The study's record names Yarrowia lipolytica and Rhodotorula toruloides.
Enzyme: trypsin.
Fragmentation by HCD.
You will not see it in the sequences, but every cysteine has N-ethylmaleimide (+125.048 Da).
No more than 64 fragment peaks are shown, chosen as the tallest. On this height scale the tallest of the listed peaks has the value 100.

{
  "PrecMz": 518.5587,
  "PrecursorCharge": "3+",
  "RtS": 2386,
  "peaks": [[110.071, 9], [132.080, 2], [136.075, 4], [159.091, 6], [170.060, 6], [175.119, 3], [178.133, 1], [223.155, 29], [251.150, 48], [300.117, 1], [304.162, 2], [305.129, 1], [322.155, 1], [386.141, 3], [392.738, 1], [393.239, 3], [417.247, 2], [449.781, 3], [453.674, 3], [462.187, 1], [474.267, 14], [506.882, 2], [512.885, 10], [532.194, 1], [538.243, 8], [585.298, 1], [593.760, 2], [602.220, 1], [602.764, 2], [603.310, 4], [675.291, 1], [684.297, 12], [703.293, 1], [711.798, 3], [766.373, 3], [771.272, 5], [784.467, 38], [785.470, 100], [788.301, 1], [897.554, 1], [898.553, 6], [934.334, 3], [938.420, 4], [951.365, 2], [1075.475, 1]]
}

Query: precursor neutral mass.
First m/z − 1.00728, then × 3: 1552.654 Da.

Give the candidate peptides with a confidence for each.
1. WYEHGDYEGLER	firm

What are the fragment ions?
110.071 = imm. H, 136.075 = imm. Y, 159.091 = imm. W, 175.119 = y1, 304.162 = y2, 322.155 = a2, 417.247 = y3, 474.267 = y4, 512.885 = prec-NH3^3, 538.243 = y9^2, 585.298 = y5-H2O, 593.760 = y10-H2O^2, 602.764 = y10^2, 603.310 = y5, 675.291 = y11-H2O^2, 684.297 = y11^2, 766.373 = y6, 788.301 = b6, 938.420 = y8, 951.365 = b7, 1075.475 = y9